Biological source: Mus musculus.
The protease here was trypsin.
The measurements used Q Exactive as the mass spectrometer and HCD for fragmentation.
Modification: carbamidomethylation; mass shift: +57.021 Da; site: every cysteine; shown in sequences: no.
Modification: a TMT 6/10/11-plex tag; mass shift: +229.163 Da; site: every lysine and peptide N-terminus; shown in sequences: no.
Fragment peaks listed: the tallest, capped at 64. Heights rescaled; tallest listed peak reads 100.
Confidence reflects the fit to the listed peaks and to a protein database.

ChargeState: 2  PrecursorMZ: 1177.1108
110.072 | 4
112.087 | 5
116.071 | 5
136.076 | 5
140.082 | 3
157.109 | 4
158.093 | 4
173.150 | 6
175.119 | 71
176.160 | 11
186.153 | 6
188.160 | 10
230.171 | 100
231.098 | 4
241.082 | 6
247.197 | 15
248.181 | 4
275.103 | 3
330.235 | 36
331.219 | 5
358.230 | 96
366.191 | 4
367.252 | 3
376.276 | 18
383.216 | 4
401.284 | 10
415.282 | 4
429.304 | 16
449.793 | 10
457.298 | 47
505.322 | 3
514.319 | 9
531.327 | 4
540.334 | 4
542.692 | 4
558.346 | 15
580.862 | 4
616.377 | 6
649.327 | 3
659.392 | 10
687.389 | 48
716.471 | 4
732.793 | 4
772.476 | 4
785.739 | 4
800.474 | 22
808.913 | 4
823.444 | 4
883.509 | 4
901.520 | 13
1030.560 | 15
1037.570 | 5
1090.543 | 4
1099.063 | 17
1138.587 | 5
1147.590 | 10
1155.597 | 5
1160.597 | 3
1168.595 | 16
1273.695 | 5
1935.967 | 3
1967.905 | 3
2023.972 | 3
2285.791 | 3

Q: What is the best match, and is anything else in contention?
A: QVTEITEIEEEYEISRR
Probability: 99%

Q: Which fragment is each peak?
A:
imm. R-NH3	112.087
imm. Y	136.076
y1-H2O	157.109
y1-NH3	158.093
y1	175.119
whole tag	230.171
internal-TE	231.098
a1	330.235
y2	331.219
b1	358.230
a2	429.304
b2	457.298
b3-H2O	540.334
b3	558.346
a4	659.392
b4	687.389
a5	772.476
b5	800.474
y6	823.444
b6-H2O	883.509
b6	901.520
b7	1030.560
prec-NH3++	1168.595
b14	1935.967

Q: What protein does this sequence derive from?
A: Titin (Ttn, A2ASS6), residues 34029 to 34045.